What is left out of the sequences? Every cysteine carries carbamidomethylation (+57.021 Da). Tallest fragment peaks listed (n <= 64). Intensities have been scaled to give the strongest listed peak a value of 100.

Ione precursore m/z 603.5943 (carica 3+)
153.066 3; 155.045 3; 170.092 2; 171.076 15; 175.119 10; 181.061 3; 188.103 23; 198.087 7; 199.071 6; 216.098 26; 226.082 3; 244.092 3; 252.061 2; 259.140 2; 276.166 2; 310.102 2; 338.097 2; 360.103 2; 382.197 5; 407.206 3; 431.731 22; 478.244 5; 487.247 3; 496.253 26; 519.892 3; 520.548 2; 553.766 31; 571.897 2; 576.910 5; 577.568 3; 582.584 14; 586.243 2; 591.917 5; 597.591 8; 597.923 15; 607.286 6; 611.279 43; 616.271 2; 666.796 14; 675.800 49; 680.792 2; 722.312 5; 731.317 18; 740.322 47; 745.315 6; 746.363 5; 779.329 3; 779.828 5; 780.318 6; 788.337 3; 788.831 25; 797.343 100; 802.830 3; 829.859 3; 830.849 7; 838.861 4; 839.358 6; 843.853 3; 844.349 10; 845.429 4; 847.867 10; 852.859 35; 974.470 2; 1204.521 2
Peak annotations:
y1 +R 175.119
y2 +T 276.166
y3 +M 407.206
y4 +A 478.244
y5 +E 607.286
y6²⁺ +R 382.197
y7²⁺ +V 431.731
y8²⁺ +E 496.253
y9²⁺ +D 553.766
y10²⁺ +D 611.279
y11²⁺ +E 675.800
y12²⁺ +E 740.322
y13²⁺ +N 797.343
y14²⁺ +T 847.867
b2 +NT 216.098
y2-NH3 259.140
y6-NH3 746.363
y7-NH3 845.429
y8-NH3 974.470
y8-H2O²⁺ 487.247
y10-NH3 1204.521
y11-H2O²⁺ 666.796
y12-H2O²⁺ 731.317
y13-H2O²⁺ 788.337
y13-NH3²⁺ 788.831
y14-H2O²⁺ 838.861
y14-NH3²⁺ 839.358
b2-H2O 198.087
b2-NH3 199.071
a2 188.103
p-H2O³⁺ 597.591
p-NH3³⁺ 597.923
int. NE-H2O 226.082
int. NE 244.092
int. EDD 360.103
Call: NTNEEDDEVREAMTR (99%)
Modifications: none
Chemical formula: C69H113N23O32S
Backbone bonds with an ion: 14 of 14
Protein match: Double-strand break repair protein MRE11 (MRE11, P49959)
Protein's organism: Homo sapiens
Precursor neutral mass: 1807.761 Da

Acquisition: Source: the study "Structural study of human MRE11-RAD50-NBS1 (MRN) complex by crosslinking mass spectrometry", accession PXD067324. The sample derives from Homo sapiens. Protein digestion was performed with trypsin. Mass spectrometer: Orbitrap Exploris 480. Processing: isotope clusters collapsed and converted to charge 1; other peaks left as measured.